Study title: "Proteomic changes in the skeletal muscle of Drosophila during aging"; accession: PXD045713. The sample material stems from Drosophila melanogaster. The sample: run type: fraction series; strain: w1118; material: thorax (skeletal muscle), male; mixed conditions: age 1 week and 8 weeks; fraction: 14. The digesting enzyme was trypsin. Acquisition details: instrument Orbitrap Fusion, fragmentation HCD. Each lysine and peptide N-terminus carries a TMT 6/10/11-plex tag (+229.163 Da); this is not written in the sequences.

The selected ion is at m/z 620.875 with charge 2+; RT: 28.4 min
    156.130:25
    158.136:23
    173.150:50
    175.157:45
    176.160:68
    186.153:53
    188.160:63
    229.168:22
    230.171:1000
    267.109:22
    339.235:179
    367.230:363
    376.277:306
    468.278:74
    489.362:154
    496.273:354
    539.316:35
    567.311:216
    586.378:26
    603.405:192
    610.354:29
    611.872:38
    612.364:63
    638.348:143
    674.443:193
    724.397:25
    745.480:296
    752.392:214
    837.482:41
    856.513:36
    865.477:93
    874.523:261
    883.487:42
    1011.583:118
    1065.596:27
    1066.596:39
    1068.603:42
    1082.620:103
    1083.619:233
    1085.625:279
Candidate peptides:
1) HEAANLK - 99%
Modifications: only the fixed ones | Formula: C49[13C]8H95N13[15N]2O15 | Calculated monoisotopic mass: 1239.7341 Da | Share of listed intensity explained: 78% | Bond coverage: 6 of 6 | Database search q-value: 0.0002 | Species: Drosophila melanogaster | Residues whose order the peaks leave open: none
Peak identities: 230.171 is cleaved tag | 339.235 is a_1+ | 367.230 is b_1+ | 376.277 is y_1+ | 468.278 is a_2+ | 489.362 is y_2+ | 496.273 is b_2+ | 539.316 is a_3+ | 567.311 is b_3+ | 586.378 is y_3-NH3+ | 603.405 is y_3+ | 610.354 is a_4+ | 611.872 is prec-H2O++ | 612.364 is prec-NH3++ | 638.348 is b_4+ | 674.443 is y_4+ | 724.397 is a_5+ | 745.480 is y_5+ | 752.392 is b_5+ | 837.482 is a_6+ | 856.513 is y_6-H2O+ | 865.477 is b_6+ | 874.523 is y_6+